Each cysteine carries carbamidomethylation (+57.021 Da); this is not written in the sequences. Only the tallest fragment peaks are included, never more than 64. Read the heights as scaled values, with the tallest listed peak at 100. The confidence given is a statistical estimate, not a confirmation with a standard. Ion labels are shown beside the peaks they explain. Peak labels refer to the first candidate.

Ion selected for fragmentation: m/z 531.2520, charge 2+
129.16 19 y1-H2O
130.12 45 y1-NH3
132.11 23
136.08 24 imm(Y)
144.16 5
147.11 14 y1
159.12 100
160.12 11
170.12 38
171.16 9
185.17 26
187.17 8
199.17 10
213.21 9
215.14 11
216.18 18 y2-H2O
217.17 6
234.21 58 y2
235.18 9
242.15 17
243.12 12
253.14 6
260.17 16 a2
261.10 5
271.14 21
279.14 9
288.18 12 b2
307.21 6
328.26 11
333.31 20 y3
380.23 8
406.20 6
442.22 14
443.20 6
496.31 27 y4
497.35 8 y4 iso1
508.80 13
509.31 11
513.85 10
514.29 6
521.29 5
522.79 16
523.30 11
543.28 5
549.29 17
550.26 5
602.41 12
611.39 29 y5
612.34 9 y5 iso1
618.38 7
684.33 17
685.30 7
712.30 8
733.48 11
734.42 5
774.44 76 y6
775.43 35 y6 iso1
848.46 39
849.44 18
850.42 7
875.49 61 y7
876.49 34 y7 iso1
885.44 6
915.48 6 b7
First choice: WTYDYVSK [99%]
Elemental formula: C51H68N10O15
Cleavages seen: 7 of 7
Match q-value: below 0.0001
Protein match: DNA-directed RNA polymerase subunit Rpo4 (rpo4, A9A2P0)
Protein positions: 33-40
Precursor neutral mass: 1060.489 Da
Residues whose order the peaks leave open: none

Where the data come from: The material is from Nitrosopumilus maritimus SCM1. Sample conditions: strain: SCM1; material: whole cells; medium: trace metal clean medium with 1 mM ammonia. The proteins had been digested by trypsin. Source instrument: Orbitrap Fusion. Expect fragment mass errors of up to 0.5 m/z.